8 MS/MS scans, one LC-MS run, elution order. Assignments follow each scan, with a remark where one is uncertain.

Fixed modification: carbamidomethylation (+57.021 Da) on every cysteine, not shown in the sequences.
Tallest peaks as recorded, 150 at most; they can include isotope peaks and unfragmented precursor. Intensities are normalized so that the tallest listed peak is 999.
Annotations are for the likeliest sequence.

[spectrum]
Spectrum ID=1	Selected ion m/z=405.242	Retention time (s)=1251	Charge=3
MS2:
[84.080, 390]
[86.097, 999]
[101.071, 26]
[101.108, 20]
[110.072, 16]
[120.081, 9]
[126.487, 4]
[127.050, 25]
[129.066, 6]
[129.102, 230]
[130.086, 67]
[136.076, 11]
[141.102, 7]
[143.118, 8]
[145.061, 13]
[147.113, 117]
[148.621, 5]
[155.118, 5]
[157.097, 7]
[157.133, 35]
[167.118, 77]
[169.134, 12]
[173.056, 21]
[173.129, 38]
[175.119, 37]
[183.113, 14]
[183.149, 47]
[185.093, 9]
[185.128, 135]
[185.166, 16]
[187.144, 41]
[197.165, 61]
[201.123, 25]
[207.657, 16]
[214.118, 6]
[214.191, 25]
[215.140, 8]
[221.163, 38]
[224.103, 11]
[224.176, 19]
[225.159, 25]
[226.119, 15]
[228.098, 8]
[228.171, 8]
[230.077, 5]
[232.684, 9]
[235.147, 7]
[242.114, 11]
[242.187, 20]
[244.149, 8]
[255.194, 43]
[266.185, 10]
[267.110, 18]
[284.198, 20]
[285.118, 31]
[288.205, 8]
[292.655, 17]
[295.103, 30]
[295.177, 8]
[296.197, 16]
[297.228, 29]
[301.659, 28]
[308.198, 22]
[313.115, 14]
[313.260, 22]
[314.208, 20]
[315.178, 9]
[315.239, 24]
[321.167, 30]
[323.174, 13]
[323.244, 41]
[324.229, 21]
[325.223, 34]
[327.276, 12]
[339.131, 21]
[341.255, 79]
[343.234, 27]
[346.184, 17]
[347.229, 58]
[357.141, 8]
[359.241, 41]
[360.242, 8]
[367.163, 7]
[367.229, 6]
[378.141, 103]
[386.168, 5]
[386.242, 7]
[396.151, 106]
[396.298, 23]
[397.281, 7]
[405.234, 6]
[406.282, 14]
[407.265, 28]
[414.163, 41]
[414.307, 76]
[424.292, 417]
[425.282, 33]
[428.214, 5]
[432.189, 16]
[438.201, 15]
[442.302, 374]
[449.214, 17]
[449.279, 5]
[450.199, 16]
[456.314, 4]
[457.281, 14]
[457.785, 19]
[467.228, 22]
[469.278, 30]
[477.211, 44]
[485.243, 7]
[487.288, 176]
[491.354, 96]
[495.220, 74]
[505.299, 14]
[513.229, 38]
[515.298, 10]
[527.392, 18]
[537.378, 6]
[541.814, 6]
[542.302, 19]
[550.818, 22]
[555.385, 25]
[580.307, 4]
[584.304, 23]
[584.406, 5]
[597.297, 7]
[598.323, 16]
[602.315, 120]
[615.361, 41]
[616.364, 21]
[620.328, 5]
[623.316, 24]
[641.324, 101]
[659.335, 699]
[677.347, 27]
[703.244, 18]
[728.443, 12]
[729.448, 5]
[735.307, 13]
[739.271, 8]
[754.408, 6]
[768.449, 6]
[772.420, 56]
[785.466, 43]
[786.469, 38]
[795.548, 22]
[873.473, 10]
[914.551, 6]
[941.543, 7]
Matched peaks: 147.113 y1 +K; 347.229 y3 +TV; 487.288 y5 +GT(-h2o); 244.149 y5 2+; 602.315 y6 +D; 301.659 y6 2+; 659.335 y7 +G; 772.420 y8 +L; 873.473 y9 +T; 242.187 b2 +KI; 341.255 b3 +V; 442.302 b4 +T; 555.385 b5 +L; 129.102 y1-H2O; 130.086 y1-NH3; 228.171 y2-H2O; 469.278 y5-H2O; 584.304 y6-H2O; 292.655 y6-H2O 2+; 641.324 y7-H2O; 321.167 y7-H2O 2+; 754.408 y8-H2O; 224.176 b2-H2O; 225.159 b2-NH3; 323.244 b3-H2O; 324.229 b3-NH3; 424.292 b4-H2O; 537.378 b5-H2O; 101.108 a1; 214.191 a2; 313.260 a3; 414.307 a4; 527.392 a5; 145.061 internal GD-CO; 157.097 internal T(-h2o)T-CO; 173.056 internal GD; 173.129 internal VT-CO; 183.113 internal VT-H2O; 185.093 internal T(-h2o)T; 187.144 internal TL-CO; 201.123 internal VT; 215.140 internal TL; 224.103 internal GT(-h2o)T-H2O; 230.077 internal GDG; 242.114 internal GT(-h2o)T; 296.197 internal IVT-H2O; 313.115 internal GDGT(-h2o); 314.208 internal IVT; 357.141 internal DGT(-h2o)T; 84.080 imm(K-NH3); 86.097 imm(L/I)
Top candidate: KIVTLGDGT(-h2o)TVK
How sure: 0.45
Other candidates: KIVTLGD(-h2o)GTTVK (prob. 0.40)
Localization is not certain.

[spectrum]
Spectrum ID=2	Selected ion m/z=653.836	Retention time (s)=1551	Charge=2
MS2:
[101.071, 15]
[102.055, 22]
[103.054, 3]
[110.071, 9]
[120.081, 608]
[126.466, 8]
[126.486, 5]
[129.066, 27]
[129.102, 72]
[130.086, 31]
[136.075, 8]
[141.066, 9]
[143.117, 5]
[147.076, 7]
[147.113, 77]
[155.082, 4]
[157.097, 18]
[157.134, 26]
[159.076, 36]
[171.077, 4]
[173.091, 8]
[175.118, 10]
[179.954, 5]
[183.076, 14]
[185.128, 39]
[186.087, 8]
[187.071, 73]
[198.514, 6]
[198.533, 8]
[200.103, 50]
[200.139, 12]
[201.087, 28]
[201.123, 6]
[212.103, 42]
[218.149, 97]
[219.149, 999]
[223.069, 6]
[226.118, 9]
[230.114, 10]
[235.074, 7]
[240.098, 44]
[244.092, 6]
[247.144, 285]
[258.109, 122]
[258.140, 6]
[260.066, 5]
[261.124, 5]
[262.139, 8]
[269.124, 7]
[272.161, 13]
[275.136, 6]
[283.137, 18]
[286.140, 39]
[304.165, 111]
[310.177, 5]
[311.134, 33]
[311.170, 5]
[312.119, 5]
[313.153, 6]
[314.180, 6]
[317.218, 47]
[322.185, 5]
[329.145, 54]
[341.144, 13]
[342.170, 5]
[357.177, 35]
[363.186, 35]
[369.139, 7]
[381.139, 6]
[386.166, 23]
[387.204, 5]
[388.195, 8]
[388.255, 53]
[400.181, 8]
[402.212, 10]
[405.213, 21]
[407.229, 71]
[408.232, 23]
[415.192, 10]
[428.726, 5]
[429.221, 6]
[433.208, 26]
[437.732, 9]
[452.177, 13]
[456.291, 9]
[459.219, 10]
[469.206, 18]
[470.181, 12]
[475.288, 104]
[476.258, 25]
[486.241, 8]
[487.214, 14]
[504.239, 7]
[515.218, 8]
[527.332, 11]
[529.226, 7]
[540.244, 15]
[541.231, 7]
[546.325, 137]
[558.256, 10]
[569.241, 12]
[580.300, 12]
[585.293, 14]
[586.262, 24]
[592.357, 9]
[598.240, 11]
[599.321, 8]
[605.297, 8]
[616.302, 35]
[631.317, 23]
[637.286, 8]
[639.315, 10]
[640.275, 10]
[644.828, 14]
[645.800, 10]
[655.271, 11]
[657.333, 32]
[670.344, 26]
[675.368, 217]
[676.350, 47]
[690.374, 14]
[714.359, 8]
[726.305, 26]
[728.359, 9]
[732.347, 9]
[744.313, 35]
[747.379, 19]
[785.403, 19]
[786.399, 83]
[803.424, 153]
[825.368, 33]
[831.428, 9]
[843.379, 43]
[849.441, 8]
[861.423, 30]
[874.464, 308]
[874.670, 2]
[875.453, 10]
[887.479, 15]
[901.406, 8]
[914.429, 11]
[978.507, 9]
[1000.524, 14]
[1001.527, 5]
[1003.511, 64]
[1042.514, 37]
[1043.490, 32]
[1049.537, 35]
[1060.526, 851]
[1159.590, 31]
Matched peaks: 147.113 y1 +K; 218.149 y2 +A; 317.218 y3 +V; 388.255 y4 +A; 475.288 y5 +S; 546.325 y6 +A; 675.368 y7 +E; 803.424 y8 +Q; 402.212 y8 2+; 874.464 y9 +A; 437.732 y9 2+; 1003.511 y10 +E; 1060.526 y11 +G; 1159.590 y12 +V; 580.300 y12 2+; 247.144 b2 +FV; 304.165 b3 +G; 433.208 b4 +E; 504.239 b5 +A; 129.102 y1-H2O; 130.086 y1-NH3; 200.139 y2-H2O; 201.123 y2-NH3; 786.399 y8-NH3; 428.726 y9-H2O 2+; 429.221 y9-NH3 2+; 1042.514 y11-H2O; 1043.490 y11-NH3; 744.313 b7-NH3; 901.406 b9-H2O; 219.149 a2; 405.213 a4; 644.828 parent-H2O 2+; 141.066 internal AS-H2O; 157.097 internal VG; 159.076 internal AS; 173.091 internal EA-CO; 183.076 internal EA-H2O; 187.071 internal GE; 200.103 internal AQ; 201.087 internal EA; 212.103 internal ASA-H2O; 230.114 internal ASA; 240.098 internal QE-H2O; 258.109 internal QE; 286.140 internal VGE; 311.134 internal EAQ-H2O; 329.145 internal EAQ; 357.177 internal VGEA; 386.166 internal GEAQ; 400.181 internal AQEA; 101.071 imm(Q); 102.055 imm(E); 120.081 imm(F)
Top candidate: FVGEAQEASAVAK
How sure: 0.99
Other candidates: -
Cleavages seen: 12 of 12

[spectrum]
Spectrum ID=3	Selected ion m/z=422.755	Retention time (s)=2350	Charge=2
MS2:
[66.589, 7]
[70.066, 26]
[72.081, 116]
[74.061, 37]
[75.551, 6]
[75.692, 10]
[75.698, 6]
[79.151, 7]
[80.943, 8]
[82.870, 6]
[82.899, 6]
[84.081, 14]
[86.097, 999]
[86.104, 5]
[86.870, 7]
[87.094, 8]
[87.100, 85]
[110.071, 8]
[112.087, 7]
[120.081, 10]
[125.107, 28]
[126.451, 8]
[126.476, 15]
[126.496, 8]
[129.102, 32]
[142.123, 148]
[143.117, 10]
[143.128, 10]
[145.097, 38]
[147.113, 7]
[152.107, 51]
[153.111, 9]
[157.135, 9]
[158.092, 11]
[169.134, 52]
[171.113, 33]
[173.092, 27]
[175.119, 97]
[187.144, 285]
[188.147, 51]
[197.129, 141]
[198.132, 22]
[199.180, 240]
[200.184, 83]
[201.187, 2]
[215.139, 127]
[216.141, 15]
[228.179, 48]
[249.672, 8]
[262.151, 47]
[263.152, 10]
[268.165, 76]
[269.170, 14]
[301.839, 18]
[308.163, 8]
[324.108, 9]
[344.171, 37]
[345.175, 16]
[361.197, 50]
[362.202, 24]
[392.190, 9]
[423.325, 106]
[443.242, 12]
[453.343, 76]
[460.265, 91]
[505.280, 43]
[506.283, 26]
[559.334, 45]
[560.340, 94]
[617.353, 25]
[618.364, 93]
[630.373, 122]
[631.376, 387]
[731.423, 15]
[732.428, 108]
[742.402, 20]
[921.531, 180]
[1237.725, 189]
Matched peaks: 175.119 y1 +R; 361.197 y2 +W; 460.265 y3 +V; 559.334 y4 +V; 630.373 y5 +A; 731.423 y6 +T; 215.139 b2 +LT; 158.092 y1-NH3; 344.171 y2-NH3; 443.242 y3-NH3; 197.129 b2-H2O; 268.165 b3-H2O; 187.144 a2; 143.117 internal AV-CO; 145.097 internal TA-CO; 171.113 internal AV; 173.092 internal TA; 72.081 imm(V); 74.061 imm(T); 86.097 imm(L/I); 112.087 imm(R-NH3); 188.147 a2 13C; 198.132 b2-H2O 13C; 216.141 b2 13C; 269.170 b3-H2O 13C; 345.175 y2-NH3 13C; 362.202 y2 13C
Top candidate: LTAVVWR
How sure: 0.99
Other candidates: -
Cleavages seen: 6 of 6

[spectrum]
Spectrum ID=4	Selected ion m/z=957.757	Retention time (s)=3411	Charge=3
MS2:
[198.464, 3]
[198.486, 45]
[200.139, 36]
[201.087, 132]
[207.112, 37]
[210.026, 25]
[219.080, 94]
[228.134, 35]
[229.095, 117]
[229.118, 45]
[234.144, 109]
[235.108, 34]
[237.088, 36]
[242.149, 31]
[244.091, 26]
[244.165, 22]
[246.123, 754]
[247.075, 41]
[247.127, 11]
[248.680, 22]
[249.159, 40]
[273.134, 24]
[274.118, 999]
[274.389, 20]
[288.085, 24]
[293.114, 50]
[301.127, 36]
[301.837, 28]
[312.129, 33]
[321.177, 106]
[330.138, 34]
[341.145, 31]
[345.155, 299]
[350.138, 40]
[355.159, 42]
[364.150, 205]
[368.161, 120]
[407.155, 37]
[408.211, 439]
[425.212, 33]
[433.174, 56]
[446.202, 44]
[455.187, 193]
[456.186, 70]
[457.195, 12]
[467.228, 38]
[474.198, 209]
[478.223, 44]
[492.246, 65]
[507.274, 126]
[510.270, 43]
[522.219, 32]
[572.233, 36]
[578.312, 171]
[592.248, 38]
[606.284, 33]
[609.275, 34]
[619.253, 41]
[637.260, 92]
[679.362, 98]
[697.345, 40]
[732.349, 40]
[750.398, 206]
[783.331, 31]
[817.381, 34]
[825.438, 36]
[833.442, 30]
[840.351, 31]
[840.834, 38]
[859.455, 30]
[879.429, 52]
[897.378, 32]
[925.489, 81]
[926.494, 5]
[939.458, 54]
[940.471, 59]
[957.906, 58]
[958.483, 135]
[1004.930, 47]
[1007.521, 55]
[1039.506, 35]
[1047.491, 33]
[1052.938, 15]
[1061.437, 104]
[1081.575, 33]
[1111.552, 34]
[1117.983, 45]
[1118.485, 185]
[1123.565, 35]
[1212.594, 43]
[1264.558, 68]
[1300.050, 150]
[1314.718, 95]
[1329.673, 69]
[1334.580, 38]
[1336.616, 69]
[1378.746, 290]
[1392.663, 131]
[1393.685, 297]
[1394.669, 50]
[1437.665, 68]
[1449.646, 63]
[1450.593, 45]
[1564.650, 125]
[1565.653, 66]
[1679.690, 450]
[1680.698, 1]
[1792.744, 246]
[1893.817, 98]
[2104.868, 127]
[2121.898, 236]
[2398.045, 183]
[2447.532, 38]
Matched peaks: 234.144 y2 +SK; 321.177 y3 +S; 408.211 y4 +S; 507.274 y5 +V; 578.312 y6 +A; 679.362 y7 +T; 750.398 y8 +A; 879.429 y9 +E; 1007.521 y10 +K; 1449.646 y14; 1564.650 y15 +D; 1679.690 y16 +D; 840.351 y16 2+; 1792.744 y17 +I; 1893.817 y18 +T; 2121.898 y20 +NN; 1117.983 y21 2+ +I; 2398.045 y22 +Y; 274.118 b2 +SW; 345.155 b3 +A; 474.198 b4 +E; 637.260 b5 +Y; 1061.437 b18 2+; 2104.868 y20-NH3; 1052.938 y20-NH3 2+; 619.253 b5-H2O; 246.123 a2; 446.202 a4; 200.139 internal IN-CO; 201.087 internal AE; 228.134 internal IN; 229.095 internal NN; 229.118 internal ID; 293.114 internal EY; 312.129 internal NNT-H2O; 330.138 internal NNT; 364.150 internal AEY; 247.127 a2 13C; 1565.653 y15 13C; 1680.698 y16 13C
Top candidate: SWAEYINNTIDDD(-h2o)DDDKEATAVSSSK
How sure: 0.20
Other candidates: SWAEYINNTIDDDD(-h2o)DDKEATAVSSSK (prob. 0.20); SWAEYINNTIDDDDD(-h2o)DKEATAVSSSK (prob. 0.20); SWAEYINNTIDDDDDD(-h2o)KEATAVSSSK (prob. 0.20)
Localization is not certain.

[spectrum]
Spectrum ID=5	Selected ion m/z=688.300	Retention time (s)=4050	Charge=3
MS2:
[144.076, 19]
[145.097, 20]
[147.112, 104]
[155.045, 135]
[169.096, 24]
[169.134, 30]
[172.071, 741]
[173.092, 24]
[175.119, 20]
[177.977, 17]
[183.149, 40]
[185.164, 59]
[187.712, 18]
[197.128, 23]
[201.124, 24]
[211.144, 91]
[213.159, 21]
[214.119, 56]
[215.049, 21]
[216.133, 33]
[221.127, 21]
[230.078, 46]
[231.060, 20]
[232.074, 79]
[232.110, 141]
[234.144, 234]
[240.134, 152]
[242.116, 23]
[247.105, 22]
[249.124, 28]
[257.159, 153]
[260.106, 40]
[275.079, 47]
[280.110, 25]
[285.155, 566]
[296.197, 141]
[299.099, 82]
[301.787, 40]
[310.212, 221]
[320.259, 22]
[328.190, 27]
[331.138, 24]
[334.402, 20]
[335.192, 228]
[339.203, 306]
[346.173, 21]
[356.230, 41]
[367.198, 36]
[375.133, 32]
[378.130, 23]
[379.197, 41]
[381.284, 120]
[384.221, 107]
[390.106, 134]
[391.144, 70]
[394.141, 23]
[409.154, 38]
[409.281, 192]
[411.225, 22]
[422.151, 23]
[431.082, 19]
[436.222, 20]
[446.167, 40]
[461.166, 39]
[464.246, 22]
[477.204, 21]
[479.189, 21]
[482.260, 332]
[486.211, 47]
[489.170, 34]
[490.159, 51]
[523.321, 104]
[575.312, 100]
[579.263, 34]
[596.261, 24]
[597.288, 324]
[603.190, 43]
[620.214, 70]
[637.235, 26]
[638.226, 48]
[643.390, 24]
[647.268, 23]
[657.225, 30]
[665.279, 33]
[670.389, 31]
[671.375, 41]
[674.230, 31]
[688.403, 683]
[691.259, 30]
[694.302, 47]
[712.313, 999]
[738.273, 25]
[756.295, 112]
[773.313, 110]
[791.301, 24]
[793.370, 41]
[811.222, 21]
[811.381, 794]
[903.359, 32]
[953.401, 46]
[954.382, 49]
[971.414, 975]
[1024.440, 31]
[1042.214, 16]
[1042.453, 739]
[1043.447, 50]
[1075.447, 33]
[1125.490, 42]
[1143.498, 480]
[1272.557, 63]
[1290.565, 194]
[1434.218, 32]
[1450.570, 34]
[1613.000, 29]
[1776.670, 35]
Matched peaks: 147.112 y1 +K; 234.144 y2 +S; 335.192 y3 +T; 482.260 y4 +F; 597.288 y5 +D; 712.313 y6 +D; 811.381 y7 +V; 971.414 y8 +C; 486.211 y8 2+; 1042.453 y9 +A; 1143.498 y10 +T; 1290.565 y11 +F; 172.071 b2 +GN; 285.155 b3 +L; 384.221 b4 +V; 216.133 y2-H2O; 464.246 y4-H2O; 694.302 y6-H2O; 793.370 y7-H2O; 953.401 y8-H2O; 954.382 y8-NH3; 477.204 y8-H2O 2+; 1024.440 y9-H2O; 1125.490 y10-H2O; 1272.557 y11-H2O; 155.045 b2-NH3; 367.198 b4-NH3; 596.261 b6-NH3; 756.295 b7-NH3; 903.359 b8-NH3; 1075.447 b10-NH3; 144.076 a2; 257.159 a3; 356.230 a4; 145.097 internal TA-CO; 173.092 internal TA; 185.164 internal LV-CO; 213.159 internal LV; 221.127 internal FT-CO; 230.078 internal DN; 231.060 internal DD; 232.074 internal AC; 232.110 internal CV-CO; 249.124 internal FT; 260.106 internal CV; 275.079 internal NC; 375.133 internal CVD; 378.130 internal DDF; 390.106 internal DNC; 391.144 internal CFT-H2O; 409.154 internal CFT; 422.151 internal NCF; 446.167 internal ACVD; 490.159 internal CVDD
Top candidate: GNLVDNCFTACVDDFTSK
How sure: 0.99
Other candidates: -
Cleavages seen: 14 of 17

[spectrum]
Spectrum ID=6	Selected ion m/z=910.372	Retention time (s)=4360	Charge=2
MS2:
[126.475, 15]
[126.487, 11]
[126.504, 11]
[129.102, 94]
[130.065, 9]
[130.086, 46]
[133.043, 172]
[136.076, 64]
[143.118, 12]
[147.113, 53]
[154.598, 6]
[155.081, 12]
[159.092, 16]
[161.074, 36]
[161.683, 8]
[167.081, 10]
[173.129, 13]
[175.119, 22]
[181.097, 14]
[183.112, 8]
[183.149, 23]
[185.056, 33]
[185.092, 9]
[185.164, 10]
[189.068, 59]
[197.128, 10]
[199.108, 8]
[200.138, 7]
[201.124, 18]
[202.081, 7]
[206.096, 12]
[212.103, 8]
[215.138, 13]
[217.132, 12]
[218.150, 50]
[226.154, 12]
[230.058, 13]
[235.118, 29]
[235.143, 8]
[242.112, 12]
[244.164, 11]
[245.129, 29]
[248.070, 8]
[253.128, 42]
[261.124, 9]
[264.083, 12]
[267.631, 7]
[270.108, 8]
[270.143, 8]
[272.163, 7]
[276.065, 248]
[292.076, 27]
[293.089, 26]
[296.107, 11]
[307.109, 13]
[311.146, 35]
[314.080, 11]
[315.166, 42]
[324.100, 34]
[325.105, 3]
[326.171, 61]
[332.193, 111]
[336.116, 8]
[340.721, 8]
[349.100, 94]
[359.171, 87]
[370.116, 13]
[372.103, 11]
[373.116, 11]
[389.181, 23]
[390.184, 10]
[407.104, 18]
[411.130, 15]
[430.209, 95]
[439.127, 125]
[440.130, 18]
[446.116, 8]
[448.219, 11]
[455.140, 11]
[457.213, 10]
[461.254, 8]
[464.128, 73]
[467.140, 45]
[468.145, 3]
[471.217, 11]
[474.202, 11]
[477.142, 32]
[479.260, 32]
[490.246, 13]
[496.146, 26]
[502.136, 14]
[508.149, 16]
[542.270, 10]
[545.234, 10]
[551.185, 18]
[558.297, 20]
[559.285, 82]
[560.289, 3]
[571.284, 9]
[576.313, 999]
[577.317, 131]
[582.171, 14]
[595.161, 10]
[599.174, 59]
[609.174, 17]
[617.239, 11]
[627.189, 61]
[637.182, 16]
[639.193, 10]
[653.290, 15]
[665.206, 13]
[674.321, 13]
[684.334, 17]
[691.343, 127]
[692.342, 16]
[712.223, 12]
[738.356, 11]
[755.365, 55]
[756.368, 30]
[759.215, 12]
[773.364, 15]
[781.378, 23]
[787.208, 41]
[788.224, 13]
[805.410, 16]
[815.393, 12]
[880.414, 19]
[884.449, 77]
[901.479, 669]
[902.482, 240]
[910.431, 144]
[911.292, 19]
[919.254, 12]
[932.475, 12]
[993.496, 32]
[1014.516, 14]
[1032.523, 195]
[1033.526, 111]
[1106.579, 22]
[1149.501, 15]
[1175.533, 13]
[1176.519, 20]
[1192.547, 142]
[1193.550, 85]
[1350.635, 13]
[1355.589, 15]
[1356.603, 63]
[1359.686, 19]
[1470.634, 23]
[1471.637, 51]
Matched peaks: 147.113 y1 +K; 218.150 y2 +A; 332.193 y3 +N; 479.260 y4 +F; 576.313 y5 +P; 691.343 y6 +D; 901.479 y8 +PL; 1032.523 y9 +M; 1192.547 y10 +C; 1470.634 y12 +DY; 189.068 b2 +GM; 349.100 b3 +C; 464.128 b4 +D; 627.189 b5 +Y; 787.208 b6 +C; 129.102 y1-H2O; 130.086 y1-NH3; 200.138 y2-H2O; 201.124 y2-NH3; 315.166 y3-NH3; 559.285 y5-NH3; 674.321 y6-NH3; 884.449 y8-NH3; 1014.516 y9-H2O; 1175.533 y10-NH3; 446.116 b4-H2O; 609.174 b5-H2O; 161.074 a2; 217.132 internal PF-CO; 245.129 internal PF; 248.070 internal CD-CO; 264.083 internal MC-CO; 276.065 internal CD; 292.076 internal MC; 296.107 internal YC-CO; 324.100 internal YC; 326.171 internal PLD; 359.171 internal PFN; 407.104 internal MCD; 430.209 internal PFNA; 439.127 internal CDY; 455.140 internal YCM; 457.213 internal MPLD; 684.334 internal PLDPFN; 133.043 imm(C(cam)); 136.076 imm(Y); 325.105 internal YC 13C; 440.130 internal CDY 13C; 560.289 y5-NH3 13C; 577.317 y5 13C; 692.342 y6 13C; 902.482 y8 13C; 1033.526 y9 13C; 1193.550 y10 13C; 1471.637 y12 13C
Top candidate: GMCDYCMPLDPFNAK picked at isotope +1
How sure: 0.99
Other candidates: -
Cleavages seen: 12 of 14

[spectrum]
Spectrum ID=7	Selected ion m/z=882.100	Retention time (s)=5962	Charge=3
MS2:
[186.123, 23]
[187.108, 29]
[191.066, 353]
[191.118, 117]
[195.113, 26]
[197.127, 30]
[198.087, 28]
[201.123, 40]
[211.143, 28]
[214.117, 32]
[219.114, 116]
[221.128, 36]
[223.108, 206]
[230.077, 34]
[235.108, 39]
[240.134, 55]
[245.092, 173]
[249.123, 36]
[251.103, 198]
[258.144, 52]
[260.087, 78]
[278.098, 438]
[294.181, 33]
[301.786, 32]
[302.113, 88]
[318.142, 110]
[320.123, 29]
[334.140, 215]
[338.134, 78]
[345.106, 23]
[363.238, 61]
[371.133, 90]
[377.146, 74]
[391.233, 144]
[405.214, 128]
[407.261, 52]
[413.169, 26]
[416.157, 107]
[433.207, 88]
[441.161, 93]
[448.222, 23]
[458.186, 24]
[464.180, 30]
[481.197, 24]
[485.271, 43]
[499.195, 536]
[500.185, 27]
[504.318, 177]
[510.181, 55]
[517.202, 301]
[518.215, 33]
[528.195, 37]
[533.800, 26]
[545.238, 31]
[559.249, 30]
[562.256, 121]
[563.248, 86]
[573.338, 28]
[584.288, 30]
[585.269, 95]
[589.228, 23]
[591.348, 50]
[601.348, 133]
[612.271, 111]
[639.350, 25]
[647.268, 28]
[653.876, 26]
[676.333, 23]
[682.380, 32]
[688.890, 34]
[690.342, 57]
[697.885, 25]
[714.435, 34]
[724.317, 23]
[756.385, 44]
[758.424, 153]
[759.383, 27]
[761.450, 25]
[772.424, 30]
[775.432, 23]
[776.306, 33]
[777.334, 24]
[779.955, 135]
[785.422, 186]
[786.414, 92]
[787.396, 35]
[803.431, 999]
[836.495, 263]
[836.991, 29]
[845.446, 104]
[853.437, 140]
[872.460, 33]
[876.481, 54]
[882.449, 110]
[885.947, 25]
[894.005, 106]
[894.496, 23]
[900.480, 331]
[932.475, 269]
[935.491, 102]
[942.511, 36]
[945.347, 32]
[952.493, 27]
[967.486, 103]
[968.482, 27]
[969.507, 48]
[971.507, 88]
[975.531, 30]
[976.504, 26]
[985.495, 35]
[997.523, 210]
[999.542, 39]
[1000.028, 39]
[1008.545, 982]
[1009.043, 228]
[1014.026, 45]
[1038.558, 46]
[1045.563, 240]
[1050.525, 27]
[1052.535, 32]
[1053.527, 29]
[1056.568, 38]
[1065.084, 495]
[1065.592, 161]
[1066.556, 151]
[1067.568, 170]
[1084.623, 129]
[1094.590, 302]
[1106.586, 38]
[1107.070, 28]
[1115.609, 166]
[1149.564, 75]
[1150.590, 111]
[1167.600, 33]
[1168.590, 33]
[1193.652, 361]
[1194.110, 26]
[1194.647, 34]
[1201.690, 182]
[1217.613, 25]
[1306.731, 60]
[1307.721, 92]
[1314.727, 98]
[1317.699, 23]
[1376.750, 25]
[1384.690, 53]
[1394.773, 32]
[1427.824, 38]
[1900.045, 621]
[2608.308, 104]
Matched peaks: 191.066 y2 +GD; 278.098 y3 +S; 441.161 y4 +Y; 528.195 y5 +S; 776.306 y7 +TF; 219.114 b2 +FA; 334.140 b3 +D; 433.207 b4 +V; 562.256 b5 +E; 690.342 b6 +K; 803.431 b7 +L; 900.480 b8 +P; 997.523 b9 +P; 1094.590 b10 +P; 1193.652 b11 +V; 1306.731 b12 +L; 653.876 b12 2+; 260.087 y3-H2O; 510.181 y5-H2O; 785.422 b7-H2O; 786.414 b7-NH3; 1376.750 b13-NH3; 976.504 b18-H2O 2+; 1050.525 b19-NH3 2+; 191.118 a2; 405.214 a4; 775.432 a7; 294.181 internal PPV; 320.123 internal SYS-H2O; 338.134 internal SYS; 377.146 internal FDN; 391.233 internal PPPV; 464.180 internal SFDN; 504.318 internal PPPVL; 591.348 internal PPPVLS; 1194.647 b11 13C
Top candidate: FADVEKLPPPVLSFDNVTFSYSGD
How sure: 0.99
Other candidates: -
Cleavages seen: 16 of 23

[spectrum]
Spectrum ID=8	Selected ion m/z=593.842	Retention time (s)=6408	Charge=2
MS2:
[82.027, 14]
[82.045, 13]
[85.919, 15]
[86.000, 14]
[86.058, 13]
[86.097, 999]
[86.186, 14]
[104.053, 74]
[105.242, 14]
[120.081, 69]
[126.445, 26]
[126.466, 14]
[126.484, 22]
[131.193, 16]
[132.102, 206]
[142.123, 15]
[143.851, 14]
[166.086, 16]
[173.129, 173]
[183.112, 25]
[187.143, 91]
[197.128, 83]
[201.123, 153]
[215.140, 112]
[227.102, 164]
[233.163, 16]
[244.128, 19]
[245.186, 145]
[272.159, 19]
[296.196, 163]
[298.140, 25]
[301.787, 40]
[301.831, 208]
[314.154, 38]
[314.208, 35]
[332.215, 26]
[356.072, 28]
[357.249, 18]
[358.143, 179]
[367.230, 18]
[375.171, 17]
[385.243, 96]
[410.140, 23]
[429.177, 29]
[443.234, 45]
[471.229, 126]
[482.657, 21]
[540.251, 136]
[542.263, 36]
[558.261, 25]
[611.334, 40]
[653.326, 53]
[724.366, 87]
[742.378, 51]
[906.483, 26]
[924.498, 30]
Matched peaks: 132.102 y1 +L; 245.186 y2 +L; 332.215 y3 +S; 215.140 b2 +LT; 314.208 b3 +V; 385.243 b4 +A; 611.334 b6 +PE; 742.378 b7 +M; 197.128 b2-H2O; 296.196 b3-H2O; 367.230 b4-H2O; 724.366 b7-H2O; 924.498 b9-H2O; 187.143 a2; 357.249 a4; 173.129 internal TV-CO; 183.112 internal TV-H2O; 201.123 internal TV; 227.102 internal PE; 272.159 internal TVA; 298.140 internal APE; 358.143 internal PEM; 429.177 internal APEM; 471.229 internal PEML; 558.261 internal PEMLS; 86.097 imm(L/I); 104.053 imm(M)
Top candidate: LTVAPEMLSLL
How sure: 0.99
Other candidates: -
Cleavages seen: 8 of 10

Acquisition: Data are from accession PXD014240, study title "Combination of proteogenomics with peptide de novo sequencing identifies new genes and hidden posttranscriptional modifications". Species of origin: Sordaria macrospora. The sample: strain: R19027 (wild type); genotype: wild type; genome: PRJNA391581; material: mycelium; time: 7 days; medium: BMM liquid medium; method: trypsin digestion, pH 8. Proteolysis was carried out with trypsin.